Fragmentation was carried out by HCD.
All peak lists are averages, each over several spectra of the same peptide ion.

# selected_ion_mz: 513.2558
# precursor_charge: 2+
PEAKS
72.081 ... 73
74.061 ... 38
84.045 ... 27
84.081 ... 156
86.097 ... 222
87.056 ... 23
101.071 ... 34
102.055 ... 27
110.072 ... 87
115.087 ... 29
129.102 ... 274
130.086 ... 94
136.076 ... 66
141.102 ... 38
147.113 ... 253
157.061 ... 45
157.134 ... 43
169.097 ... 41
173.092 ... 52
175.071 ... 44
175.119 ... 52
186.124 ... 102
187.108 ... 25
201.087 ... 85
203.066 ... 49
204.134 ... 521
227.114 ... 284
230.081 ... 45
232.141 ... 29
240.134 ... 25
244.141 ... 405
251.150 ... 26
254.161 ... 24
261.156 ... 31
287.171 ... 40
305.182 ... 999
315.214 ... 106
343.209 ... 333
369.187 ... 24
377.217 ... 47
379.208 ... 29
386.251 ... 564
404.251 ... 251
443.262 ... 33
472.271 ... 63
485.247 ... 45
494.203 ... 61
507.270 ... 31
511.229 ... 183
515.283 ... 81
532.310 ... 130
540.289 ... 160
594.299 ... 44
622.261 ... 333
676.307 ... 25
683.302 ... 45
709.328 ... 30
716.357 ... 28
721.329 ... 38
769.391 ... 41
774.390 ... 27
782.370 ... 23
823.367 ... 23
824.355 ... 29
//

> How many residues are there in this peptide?
Residue count: 9.

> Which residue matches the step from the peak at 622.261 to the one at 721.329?
The separation is 99.068, consistent with valine (V) at residue mass 99.068.

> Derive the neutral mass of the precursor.
The m/z less the proton mass (1.00728), all multiplied by 2, is 1024.497 Da.

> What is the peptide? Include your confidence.
SRVC(+47.98)QVTGK
Chance of being right: 0.99

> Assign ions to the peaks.
72.08 -> imm. V, 74.06 -> imm. T, 84.05 -> imm. Q-NH3, 84.08 -> imm. K-NH3, 101.07 -> imm. Q, 129.10 -> y(1)-H2O, 130.09 -> y(1)-NH3, 147.11 -> y(1), 186.12 -> y(2)-H2O, 187.11 -> y(2)-NH3, 204.13 -> y(2), 227.11 -> b(2)-NH3, 244.14 -> b(2), 287.17 -> y(3)-H2O, 305.18 -> y(3), 315.21 -> a(3), 343.21 -> b(3), 404.25 -> y(4), 494.20 -> b(4), 515.28 -> y(5)-NH3, 532.31 -> y(5), 622.26 -> b(5), 683.30 -> y(6), 721.33 -> b(6), 782.37 -> y(7)